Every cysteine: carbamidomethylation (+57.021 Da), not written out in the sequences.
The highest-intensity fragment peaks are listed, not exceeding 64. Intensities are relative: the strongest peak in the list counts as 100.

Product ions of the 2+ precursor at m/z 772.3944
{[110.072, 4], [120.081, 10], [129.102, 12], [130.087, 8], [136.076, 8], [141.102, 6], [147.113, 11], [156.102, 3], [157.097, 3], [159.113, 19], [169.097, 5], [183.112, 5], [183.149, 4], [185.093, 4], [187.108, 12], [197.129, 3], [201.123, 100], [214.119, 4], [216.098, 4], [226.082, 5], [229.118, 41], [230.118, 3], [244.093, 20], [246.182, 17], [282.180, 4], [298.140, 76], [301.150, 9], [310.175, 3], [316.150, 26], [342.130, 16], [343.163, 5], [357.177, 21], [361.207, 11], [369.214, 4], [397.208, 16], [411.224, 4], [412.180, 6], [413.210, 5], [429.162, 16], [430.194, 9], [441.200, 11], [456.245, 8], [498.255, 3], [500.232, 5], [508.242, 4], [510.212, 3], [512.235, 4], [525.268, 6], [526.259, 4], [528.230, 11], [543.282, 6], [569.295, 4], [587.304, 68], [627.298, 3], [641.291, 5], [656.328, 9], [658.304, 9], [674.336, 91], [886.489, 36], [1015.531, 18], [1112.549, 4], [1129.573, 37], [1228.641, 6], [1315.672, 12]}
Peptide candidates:
#1 DISVNELVSPEDVK | 0.99
Modifications: none
Error: -2.2 ppm
Intensity explained: 87%
Backbone bonds with an ion: 10 of 13
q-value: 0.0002
Neutral mass: 1542.774 Da
Identified fragments: 201.123: a2, 674.336: y6, 298.140: b3-H2O, 587.304: y5, 229.118: b2, 1129.573: y10, 886.489: y8, 316.150: b3, 357.177: NEL internal, 244.093: NE internal, 159.113: SV-CO internal, 1015.531: y9, 246.182: y2, 429.162: SPED internal, 342.130: PED internal, 397.208: b4-H2O, 1315.672: y12, 129.102: y1-H2O, 187.108: SV internal, 147.113: y1, 361.207: y3, 441.200: PEDV internal, 430.194: SVNE internal, 658.304: b6, 301.150: SVN internal, 656.328: y6-H2O, 456.245: VNEL internal, 130.087: y1-NH3, 1228.641: y11, 343.163: VNE internal, 226.082: NE-H2O internal, 169.097: SV-H2O internal, 216.098: NE-CO internal, 569.295: y5-H2O, 214.119: VN internal, 185.093: SP internal, 1112.549: y10-NH3, 512.235: b5-NH3, 157.097: SP-CO internal

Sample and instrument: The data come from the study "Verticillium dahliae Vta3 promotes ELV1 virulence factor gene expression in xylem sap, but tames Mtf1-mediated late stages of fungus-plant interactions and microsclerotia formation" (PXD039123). Sample origin: Verticillium dahliae JR2. Digestion protease: trypsin. MS instrument: Q Exactive HF. Note that fragments of known charge are reported as if singly charged.